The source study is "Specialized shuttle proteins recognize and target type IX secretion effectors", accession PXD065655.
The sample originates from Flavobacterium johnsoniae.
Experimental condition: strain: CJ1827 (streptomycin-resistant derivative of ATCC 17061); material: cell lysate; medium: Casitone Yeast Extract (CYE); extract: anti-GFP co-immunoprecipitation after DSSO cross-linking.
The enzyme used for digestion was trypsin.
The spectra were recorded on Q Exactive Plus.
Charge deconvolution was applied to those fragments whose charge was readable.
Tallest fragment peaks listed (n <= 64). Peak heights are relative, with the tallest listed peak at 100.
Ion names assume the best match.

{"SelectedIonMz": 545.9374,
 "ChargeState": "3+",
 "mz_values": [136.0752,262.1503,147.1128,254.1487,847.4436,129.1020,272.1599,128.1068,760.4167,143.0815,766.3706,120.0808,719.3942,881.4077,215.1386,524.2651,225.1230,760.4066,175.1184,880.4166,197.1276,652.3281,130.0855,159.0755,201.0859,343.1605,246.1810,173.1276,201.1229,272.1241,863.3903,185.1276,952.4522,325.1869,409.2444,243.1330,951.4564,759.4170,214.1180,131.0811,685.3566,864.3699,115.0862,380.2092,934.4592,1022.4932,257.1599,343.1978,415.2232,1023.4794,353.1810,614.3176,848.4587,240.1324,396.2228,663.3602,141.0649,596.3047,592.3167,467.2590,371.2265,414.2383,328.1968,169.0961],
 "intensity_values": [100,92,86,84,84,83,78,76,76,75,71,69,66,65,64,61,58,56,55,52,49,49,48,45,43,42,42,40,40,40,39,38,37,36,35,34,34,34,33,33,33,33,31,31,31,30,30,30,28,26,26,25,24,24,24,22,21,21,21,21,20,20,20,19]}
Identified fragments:
147.11  y1 +K
246.18  y2 +V
409.24  y3 +Y
524.27  y4 +D
652.33  y5 +Q
766.37  y6 +N
880.42  y7 +N
951.46  y8 +A
1022.49  y9 +A
159.08  b2 +AS
272.16  b3 +L
343.20  b4 +A
414.24  b5 +A
614.32  b7 +AE
685.36  b8 +A
129.10  y1-H2O
130.09  y1-NH3
863.39  y7-NH3
141.06  b2-H2O
254.15  b3-H2O
325.19  b4-H2O
396.22  b5-H2O
467.26  b6-H2O
596.30  b7-H2O
131.08  a2
214.12  internal AAA
272.12  internal AAE
343.16  internal AAAE
136.08  Imm-Y
952.45  y8 M+1
Suggested sequence: ASLAAAEAANNQDYVK
Confidence in the match: confident
Modified residues: none
Chemical formula: C69H110N20O26
Calculated monoisotopic mass: 1634.7900 Da
Explained intensity: 47%
Cleavages seen: 13 of 15
Neutral mass: 1634.790 Da